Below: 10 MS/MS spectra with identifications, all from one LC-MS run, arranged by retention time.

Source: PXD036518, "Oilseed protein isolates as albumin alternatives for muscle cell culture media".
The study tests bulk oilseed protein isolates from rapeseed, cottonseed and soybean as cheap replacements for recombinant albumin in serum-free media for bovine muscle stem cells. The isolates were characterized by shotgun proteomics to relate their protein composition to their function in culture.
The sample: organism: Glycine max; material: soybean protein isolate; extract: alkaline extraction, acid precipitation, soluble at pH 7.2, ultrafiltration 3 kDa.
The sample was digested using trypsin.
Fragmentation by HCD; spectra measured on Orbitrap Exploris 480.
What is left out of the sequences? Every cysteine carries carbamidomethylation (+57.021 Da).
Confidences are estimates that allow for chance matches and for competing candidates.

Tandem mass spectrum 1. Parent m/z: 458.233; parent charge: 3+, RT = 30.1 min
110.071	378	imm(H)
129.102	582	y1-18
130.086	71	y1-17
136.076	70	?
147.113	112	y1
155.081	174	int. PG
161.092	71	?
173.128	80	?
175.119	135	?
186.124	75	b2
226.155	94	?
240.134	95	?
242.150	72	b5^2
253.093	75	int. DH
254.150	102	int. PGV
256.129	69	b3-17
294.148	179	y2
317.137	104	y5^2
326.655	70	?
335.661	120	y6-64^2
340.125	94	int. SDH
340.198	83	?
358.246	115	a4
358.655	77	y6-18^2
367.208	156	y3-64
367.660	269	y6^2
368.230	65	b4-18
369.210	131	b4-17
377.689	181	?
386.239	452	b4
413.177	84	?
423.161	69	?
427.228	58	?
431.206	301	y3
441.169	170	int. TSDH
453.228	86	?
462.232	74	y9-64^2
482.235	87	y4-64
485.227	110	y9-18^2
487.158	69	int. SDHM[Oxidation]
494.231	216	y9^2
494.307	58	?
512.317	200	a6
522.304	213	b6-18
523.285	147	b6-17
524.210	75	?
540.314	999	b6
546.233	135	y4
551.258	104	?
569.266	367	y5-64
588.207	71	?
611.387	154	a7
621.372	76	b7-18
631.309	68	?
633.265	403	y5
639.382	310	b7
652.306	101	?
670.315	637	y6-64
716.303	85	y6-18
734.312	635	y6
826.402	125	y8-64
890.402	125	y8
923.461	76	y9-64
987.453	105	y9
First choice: KGSIPGVTSDHM[Oxidation]K (prob. 0.99)
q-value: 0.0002
Source protein: Uncharacterized protein (LOC100306653, C6T0B5)
Protein positions: 53-65

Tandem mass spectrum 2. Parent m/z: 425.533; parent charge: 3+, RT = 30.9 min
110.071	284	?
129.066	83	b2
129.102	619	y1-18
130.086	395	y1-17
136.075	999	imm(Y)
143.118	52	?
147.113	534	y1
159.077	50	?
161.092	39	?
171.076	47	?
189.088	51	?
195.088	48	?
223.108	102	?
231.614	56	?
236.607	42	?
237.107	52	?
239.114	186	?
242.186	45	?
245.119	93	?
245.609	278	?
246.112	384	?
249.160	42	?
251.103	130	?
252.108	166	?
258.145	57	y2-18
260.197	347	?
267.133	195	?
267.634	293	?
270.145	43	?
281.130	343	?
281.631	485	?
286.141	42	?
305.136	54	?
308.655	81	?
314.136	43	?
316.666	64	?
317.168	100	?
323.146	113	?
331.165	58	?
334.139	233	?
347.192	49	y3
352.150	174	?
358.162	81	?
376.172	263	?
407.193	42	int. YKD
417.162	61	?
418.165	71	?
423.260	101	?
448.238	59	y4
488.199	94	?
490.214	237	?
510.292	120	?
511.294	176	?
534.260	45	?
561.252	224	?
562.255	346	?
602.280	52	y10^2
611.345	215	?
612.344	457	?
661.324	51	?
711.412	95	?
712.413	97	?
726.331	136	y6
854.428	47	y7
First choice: AGEYKDYTAEK (prob. 0.99)
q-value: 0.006
Further peaks fit a co-eluting peptide: THHNAVTSYLK [z=3] - b2 239.114, y2 260.197, b3 376.172, y3 423.260, b4 490.214, y4 510.292, b5 561.252

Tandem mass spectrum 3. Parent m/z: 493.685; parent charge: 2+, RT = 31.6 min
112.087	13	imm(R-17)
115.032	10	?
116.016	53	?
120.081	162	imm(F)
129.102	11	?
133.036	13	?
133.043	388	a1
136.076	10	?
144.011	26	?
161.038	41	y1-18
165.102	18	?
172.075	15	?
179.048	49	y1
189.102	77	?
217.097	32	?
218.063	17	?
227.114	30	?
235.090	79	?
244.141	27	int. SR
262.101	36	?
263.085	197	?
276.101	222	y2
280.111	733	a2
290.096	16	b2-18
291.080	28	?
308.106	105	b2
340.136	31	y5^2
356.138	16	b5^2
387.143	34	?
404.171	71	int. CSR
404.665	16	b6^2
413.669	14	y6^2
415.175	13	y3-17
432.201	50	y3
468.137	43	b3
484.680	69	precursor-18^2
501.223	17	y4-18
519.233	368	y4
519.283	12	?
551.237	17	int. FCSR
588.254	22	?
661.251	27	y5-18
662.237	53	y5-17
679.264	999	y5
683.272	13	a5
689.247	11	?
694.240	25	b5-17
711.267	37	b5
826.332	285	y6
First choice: CFCSRPC (prob. 0.99)
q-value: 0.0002
Source protein: Knottins-like domain-containing protein (LOC100306228, I1K554)
Protein positions: 68-74

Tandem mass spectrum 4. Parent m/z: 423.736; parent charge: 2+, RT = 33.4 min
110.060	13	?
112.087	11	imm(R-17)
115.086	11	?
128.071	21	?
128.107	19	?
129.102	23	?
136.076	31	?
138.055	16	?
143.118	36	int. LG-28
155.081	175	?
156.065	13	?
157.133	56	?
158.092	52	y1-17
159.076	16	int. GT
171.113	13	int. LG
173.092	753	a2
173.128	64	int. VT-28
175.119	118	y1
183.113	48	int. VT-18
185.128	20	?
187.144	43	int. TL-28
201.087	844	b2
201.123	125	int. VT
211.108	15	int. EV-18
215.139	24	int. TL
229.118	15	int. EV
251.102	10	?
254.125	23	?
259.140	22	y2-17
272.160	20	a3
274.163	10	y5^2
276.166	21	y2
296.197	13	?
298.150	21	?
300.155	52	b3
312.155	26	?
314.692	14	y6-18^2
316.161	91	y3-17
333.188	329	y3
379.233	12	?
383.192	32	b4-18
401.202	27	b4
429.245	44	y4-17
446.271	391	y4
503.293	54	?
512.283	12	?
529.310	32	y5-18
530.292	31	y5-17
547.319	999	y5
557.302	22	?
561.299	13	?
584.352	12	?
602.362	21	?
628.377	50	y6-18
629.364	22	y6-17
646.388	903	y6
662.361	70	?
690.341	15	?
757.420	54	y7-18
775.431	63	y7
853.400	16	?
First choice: AEVTLGTR (prob. 0.99)
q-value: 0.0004
Source protein: Basic 7S globulin 2 (Q8RVH5)
Protein positions: 387-394

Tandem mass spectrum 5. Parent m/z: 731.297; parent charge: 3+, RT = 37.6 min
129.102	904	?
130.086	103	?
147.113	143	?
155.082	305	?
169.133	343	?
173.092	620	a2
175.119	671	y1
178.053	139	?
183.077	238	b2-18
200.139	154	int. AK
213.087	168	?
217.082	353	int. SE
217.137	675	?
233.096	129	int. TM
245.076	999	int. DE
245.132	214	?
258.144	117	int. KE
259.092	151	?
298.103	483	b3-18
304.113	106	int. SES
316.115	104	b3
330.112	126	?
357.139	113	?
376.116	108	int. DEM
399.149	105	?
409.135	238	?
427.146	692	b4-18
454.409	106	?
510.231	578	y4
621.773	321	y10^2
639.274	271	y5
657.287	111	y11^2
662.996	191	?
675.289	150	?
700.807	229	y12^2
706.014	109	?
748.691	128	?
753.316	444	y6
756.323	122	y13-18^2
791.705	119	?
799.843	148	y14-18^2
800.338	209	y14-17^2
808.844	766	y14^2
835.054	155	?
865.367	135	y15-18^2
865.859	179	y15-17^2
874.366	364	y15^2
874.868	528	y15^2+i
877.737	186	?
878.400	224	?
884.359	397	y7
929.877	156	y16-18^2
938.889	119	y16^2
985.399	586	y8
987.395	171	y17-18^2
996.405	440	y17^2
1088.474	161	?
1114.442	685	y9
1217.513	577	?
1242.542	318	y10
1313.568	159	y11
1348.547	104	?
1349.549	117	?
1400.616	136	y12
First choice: EADEMSESAKETMNEGYDR (prob. 0.99)
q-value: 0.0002
Source protein: Maturation protein pPM32 (PM32, I1M222)
Protein positions: 66-84

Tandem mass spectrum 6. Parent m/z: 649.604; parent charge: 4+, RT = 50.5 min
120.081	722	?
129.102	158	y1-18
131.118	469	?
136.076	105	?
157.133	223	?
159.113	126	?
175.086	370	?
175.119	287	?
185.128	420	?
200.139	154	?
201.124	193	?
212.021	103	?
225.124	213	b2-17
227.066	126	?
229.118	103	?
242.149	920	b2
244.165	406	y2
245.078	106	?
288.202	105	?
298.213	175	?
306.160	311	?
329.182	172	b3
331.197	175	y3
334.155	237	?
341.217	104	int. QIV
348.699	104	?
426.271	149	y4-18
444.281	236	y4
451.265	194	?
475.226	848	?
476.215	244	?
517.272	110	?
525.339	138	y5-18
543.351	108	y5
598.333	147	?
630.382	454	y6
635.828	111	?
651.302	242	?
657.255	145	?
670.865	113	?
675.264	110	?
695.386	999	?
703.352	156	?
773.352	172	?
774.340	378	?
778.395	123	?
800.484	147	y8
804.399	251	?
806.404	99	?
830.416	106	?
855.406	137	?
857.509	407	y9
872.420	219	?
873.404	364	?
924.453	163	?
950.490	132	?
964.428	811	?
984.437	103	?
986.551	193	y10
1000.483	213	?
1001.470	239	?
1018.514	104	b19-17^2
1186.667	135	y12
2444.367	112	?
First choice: LQSPDDERKQIVTVEGGLSVISPK (prob. 0.90)
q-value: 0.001
Source protein: Glycinin G4 (GY4, P02858)
Protein positions: 252-275
Further peaks fit a co-eluting peptide: FWCTWQVDR [z=2] - y1 175.119, b2 334.155, y4 517.272, y5 703.352, y6 804.399, y7 964.428

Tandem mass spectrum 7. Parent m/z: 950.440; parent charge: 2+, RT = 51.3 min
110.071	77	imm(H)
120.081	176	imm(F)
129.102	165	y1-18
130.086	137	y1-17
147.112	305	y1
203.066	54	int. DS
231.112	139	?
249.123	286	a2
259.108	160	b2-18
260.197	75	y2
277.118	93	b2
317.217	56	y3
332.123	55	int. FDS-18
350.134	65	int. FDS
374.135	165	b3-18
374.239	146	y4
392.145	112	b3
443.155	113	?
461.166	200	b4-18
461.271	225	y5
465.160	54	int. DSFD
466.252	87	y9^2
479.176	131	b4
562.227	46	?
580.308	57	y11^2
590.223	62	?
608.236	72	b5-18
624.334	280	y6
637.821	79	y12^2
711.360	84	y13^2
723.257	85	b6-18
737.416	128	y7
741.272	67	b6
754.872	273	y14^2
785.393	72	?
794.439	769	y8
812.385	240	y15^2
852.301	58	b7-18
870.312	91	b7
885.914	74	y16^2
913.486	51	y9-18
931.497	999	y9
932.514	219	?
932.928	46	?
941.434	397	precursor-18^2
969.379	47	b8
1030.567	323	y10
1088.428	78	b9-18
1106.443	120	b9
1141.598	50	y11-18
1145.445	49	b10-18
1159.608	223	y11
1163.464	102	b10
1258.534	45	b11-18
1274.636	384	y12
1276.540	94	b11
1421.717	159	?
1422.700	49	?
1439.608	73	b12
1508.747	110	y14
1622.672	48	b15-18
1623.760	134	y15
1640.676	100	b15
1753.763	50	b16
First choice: EFDSFDEVHGLYSGGIK (prob. 0.99)
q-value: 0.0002

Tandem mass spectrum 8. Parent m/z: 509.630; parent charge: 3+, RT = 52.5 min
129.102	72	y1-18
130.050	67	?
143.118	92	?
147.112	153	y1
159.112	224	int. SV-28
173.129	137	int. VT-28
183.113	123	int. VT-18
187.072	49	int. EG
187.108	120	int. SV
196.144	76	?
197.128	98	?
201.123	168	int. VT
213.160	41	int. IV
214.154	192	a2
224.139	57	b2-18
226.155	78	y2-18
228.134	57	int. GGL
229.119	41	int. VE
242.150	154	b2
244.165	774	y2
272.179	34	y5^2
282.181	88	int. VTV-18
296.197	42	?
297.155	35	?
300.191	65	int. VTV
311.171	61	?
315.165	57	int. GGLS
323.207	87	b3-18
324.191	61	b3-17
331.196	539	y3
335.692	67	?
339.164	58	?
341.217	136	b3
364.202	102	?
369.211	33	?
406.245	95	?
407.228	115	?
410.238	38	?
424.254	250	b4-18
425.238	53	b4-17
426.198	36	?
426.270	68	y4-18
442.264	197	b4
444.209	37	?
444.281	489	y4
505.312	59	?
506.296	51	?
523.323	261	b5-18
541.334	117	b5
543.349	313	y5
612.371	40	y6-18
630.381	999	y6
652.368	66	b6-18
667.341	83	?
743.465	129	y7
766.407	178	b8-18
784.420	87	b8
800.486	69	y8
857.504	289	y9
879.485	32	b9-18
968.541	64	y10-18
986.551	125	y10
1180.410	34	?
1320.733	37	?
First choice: QIVTVEGGLSVISPK (prob. 0.99)
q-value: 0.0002

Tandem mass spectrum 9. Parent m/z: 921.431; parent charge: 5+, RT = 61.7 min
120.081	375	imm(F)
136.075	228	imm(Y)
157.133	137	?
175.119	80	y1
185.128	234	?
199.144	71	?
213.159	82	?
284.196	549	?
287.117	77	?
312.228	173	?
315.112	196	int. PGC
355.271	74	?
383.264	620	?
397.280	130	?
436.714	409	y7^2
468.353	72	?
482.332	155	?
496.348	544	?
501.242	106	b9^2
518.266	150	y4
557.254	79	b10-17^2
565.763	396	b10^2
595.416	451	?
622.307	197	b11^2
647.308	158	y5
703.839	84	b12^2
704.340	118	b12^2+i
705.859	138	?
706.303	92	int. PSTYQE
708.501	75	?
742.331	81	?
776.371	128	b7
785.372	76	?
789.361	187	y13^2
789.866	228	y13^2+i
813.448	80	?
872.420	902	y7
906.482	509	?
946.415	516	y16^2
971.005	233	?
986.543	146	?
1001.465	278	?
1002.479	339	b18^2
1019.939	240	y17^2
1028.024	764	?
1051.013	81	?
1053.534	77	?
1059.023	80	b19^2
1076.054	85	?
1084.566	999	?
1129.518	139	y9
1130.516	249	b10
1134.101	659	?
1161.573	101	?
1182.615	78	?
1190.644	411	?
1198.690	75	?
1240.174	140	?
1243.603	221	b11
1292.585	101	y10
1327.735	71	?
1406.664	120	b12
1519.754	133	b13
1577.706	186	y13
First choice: RPSYTNGPQEIYIQQGNGIFGMIFPGCPSTYQEPQESQQR (prob. 0.90)
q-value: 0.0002
Source protein: Glycinin G2 (GY2, P04405)
Protein positions: 78-117

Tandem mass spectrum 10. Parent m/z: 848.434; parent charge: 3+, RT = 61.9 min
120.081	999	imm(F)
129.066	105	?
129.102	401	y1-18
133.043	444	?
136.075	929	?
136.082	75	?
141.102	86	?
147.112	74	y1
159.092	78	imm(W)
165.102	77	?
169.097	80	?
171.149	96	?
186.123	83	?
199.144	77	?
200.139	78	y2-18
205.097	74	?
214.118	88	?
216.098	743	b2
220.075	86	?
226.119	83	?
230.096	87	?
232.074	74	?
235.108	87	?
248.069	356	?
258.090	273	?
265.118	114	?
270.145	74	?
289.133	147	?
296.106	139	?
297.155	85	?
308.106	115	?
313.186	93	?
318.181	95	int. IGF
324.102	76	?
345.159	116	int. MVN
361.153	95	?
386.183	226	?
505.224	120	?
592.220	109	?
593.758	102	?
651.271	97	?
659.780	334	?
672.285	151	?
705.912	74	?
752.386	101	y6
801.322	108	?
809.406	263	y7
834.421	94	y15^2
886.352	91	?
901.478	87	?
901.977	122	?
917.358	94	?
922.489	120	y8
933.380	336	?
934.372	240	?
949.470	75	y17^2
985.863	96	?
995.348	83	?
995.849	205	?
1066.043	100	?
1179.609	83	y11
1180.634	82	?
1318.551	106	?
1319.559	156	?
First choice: TNIGFLMVNLNM[Oxidation]GSILGPHWNAK (prob. 0.85)
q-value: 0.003
Source protein: Cupin type-1 domain-containing protein (LOC100813415, I1LHP6)
Protein positions: 270-292